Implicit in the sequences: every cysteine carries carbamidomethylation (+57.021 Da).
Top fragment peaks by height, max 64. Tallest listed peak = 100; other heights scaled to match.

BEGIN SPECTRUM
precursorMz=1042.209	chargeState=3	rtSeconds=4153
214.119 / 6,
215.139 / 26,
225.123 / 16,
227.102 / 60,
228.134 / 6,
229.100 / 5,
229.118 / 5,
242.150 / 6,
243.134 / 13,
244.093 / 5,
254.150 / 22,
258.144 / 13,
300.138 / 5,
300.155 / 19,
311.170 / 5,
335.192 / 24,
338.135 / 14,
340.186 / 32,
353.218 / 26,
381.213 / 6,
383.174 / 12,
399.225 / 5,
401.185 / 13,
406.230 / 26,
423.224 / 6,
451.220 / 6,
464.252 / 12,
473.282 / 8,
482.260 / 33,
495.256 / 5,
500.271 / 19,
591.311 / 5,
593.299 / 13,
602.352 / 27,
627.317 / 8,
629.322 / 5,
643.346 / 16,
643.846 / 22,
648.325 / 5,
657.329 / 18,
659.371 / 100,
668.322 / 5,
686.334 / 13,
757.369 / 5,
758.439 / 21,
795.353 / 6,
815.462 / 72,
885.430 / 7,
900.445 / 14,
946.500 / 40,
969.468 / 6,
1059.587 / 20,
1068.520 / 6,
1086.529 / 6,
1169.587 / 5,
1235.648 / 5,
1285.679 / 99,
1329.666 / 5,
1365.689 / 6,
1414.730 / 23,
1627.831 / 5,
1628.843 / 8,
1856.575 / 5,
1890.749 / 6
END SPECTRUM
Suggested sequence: ELGVTPMATWVAGALGGVEPEIMGVGPVASTK, secure, 99%
Mods: none | Share of listed intensity explained: 84% | Protein match: Acetyl-CoA acetyltransferase (thlA, A0A0M6X0J3) | Residues: 268-299 | Neutral mass: 3123.605 Da | Order not fixed by the main ion series: E1-L2, P6-T9, V11-L15, G16-V18, P20-E21, P27-V28, S30-K32
Peak labels: 335.192 (y3 +STK); 406.230 (y4 +A); 602.352 (y6 +PV); 659.371 (y7 +G); 758.439 (y8 +V); 815.462 (y9 +G); 946.500 (y10 +M); 1059.587 (y11 +I); 1285.679 (y13 +PE); 643.346 (y13^2); 1414.730 (y14 +E); 1627.831 (y17 +GGV); 243.134 (b2 +EL); 300.155 (b3 +G); 399.225 (b4 +V); 500.271 (b5 +T); 900.445 (b9); 1086.529 (b10 +W); 225.123 (b2-H2O); 381.213 (b4-H2O); 482.260 (b5-H2O); 1068.520 (b10-H2O); 215.139 (a2); 214.119 (int(GGV)); 227.102 (int(EP)); 228.134 (int(VAG)); 229.100 (int(PM)); 229.118 (int(VE)); 242.150 (int(GAL)); 254.150 (int(VGP)); 258.144 (int(GVT)); 300.138 (int(PMA)); 311.170 (int(GVGP)); 340.186 (int(PEI)); 353.218 (int(VGPV)); 401.185 (int(TPMA)); 627.317 (int(PEIMGV)); 686.334 (int(PMATWV)); 643.846 (y13^2 M+1); 1628.843 (y17 M+1)

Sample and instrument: Proteins were proteolysed with trypsin. How were the spectra acquired? On Q Exactive, using HCD.